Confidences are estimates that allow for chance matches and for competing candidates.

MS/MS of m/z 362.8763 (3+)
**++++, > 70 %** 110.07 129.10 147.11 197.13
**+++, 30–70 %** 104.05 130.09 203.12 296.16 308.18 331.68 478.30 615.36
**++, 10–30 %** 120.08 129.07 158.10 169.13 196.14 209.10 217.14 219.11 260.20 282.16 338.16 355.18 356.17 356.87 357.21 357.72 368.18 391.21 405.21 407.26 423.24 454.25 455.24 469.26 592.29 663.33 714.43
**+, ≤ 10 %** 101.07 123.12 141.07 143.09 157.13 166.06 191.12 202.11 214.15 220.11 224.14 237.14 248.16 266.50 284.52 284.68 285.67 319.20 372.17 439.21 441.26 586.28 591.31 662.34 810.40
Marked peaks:
y1 +K: 147.11
y2 +I: 260.20
y3 +F: 407.26
y4 +A: 478.30
y5 +H: 615.36
y5(2+): 308.18
y6 +V: 714.43
y6(2+): 357.72
y7(2+) +M: 423.24
y1-18: 129.10
y1-17: 130.09
b2-18: 224.14
b3-18: 355.18
b4-18: 454.25
b5-18: 591.31
b5-17: 592.29
b5-18(2+): 296.16
b6-18: 662.34
b6-17: 663.33
b6-18(2+): 331.68
b7-17: 810.40
b7-18(2+): 405.21
a1: 101.07
a2: 214.15
parent-18(3+): 356.87
AF-28 internal: 191.12
HA internal: 209.10
AF internal: 219.11
VH internal: 237.14
HAF internal: 356.17
MVH internal: 368.18
MVHA internal: 439.21
HAFI internal: 469.26
imm M: 104.05
imm H: 110.07
imm F: 120.08
Candidate: QLMVHAFIK (prob. 0.99)
Mods: none
Precursor error: +1.4 ppm
Bond coverage: 7 of 8
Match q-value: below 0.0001
Observed mass: 1085.607 Da
Order taken from the database: Q1-L2

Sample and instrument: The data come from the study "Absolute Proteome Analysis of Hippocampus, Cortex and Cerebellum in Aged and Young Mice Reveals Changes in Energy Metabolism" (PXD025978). Origin (species): Mus musculus. Sample conditions: strain: C57BL/10J; extract: SDS lysate, MED FASP LysC and trypsin digest. The sample was digested using trypsin. Fragmentation was carried out by HCD, with Q Exactive HF as the instrument.